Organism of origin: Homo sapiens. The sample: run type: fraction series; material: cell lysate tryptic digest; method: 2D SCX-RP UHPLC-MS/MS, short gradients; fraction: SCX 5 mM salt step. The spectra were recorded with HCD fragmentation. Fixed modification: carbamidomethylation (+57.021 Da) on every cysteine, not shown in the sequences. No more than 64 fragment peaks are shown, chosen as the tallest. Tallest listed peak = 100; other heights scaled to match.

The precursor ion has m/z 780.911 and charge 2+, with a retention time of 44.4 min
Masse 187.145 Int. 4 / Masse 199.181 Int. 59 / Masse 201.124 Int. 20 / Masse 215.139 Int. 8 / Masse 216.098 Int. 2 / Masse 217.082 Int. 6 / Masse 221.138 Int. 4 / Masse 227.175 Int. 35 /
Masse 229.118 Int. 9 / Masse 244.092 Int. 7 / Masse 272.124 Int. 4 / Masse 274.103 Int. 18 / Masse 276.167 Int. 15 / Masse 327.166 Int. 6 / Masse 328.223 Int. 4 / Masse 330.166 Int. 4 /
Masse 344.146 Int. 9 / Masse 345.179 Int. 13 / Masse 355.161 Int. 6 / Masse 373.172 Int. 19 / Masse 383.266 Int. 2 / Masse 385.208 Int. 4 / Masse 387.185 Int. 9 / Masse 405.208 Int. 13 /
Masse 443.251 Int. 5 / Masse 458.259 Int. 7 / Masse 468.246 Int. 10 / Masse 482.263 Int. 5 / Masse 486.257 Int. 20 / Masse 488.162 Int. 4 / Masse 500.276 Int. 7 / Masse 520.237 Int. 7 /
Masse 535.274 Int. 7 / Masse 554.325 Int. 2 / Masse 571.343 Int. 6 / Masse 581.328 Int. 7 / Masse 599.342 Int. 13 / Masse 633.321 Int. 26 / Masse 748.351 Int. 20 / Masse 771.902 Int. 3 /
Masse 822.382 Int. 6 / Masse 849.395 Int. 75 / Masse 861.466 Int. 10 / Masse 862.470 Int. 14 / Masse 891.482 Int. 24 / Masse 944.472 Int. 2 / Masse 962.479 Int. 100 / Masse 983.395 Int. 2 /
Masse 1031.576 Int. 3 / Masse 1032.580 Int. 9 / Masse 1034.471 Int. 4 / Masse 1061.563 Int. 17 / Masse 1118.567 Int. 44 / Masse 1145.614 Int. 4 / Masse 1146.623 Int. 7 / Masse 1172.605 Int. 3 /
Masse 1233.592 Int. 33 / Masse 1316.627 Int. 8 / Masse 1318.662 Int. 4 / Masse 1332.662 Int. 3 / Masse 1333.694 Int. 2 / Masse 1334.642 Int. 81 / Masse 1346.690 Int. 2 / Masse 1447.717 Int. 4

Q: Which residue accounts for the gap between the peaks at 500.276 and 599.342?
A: gap=99.066; residue=valine (V); residue mass=99.068

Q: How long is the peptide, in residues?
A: Peptide length = 14 residues.

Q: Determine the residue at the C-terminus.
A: The residue is arginine (R).

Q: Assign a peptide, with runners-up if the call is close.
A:
* IITDGVITDLDETR [near certain, 99%]

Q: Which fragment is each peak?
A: y2 at 276.167, y3 at 405.208, y4 at 520.237, y5 at 633.321, y6 at 748.351, y7 at 849.395, y8 at 962.479, y10 at 1118.567, y11 at 1233.592, y12 at 1334.642, y13 at 1447.717, b2 at 227.175, b3 at 328.223, b4 at 443.251, b5 at 500.276, b6 at 599.342, y8-H2O at 944.472, y12-H2O at 1316.627, b5-H2O at 482.263, b6-H2O at 581.328, a2 at 199.181, a6 at 571.343, parent-H2O++ at 771.902, internal IT-CO at 187.145, internal DL-CO at 201.124, internal IT at 215.139, internal TD at 217.082, internal DL at 229.118, internal DGV at 272.124, internal TDG at 274.103, internal ITD at 330.166, internal DLD at 344.146, internal TDGV at 373.172, internal DGVI at 385.208, internal ITDG at 387.185

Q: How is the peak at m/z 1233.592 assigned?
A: For m/z 1233.592, the assignment is y11: the last 11 residues (DGVITDLDETR), charge 1+.